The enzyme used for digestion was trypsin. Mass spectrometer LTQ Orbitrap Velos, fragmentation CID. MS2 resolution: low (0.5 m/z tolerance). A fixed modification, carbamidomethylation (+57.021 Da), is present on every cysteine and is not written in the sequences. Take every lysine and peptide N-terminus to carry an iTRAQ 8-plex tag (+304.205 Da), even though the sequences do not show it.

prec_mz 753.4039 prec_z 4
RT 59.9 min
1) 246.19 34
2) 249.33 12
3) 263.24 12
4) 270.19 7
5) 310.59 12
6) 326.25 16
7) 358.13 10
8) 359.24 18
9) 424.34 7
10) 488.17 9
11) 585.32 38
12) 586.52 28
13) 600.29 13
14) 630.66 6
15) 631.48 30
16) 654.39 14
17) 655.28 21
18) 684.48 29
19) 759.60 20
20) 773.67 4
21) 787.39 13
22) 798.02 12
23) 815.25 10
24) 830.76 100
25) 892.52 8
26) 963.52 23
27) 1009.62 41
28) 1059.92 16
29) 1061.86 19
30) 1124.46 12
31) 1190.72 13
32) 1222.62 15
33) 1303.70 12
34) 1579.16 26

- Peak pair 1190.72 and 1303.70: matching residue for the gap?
  It works out to 112.98, which fits leucine or isoleucine (L/I) (residue mass 113.08).

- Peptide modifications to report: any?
  No modifications to list.

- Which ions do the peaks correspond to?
  246.19 -> y2, 359.24 -> y3, 488.17 -> y4, 585.32 -> y5, 630.66 -> b3, 684.48 -> y6, 830.76 -> b5, 1009.62 -> y9, 1190.72 -> b8, 1303.70 -> b9

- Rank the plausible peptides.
  VLLSICSLLCDPNPDDPLVPEIAR
Estimated probability: 99%